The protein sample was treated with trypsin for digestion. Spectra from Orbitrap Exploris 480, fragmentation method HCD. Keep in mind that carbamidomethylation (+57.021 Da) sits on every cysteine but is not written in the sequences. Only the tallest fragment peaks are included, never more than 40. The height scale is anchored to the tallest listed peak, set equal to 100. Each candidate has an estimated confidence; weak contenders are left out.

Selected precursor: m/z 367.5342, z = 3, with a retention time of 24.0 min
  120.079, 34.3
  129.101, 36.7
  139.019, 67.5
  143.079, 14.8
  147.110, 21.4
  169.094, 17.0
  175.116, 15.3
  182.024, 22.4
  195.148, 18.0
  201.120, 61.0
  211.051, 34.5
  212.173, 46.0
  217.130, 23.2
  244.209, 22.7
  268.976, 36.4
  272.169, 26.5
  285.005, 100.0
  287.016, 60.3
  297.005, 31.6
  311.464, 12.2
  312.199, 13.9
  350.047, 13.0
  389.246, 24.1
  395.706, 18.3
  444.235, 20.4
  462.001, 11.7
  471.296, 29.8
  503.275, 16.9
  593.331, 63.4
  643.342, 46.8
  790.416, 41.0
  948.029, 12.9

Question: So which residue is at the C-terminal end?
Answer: R = arginine.

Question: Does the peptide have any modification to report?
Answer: No, none.

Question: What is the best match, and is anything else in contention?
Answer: VNPFGDAKPR
Confidence in the match: 99%

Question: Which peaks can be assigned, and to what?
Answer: 120.08 is immonium F, 175.12 is y1, 272.17 is y2, 395.71 is y7^2+, 444.24 is y8^2+, 471.30 is y4, 643.34 is y6, 790.42 is y7

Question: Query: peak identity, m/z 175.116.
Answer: The identity of the m/z 175.116 peak is y1: the last residue (R), charge 1+.

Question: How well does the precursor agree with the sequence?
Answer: With a calculated m/z of 367.5331, the error comes to +3.0 ppm.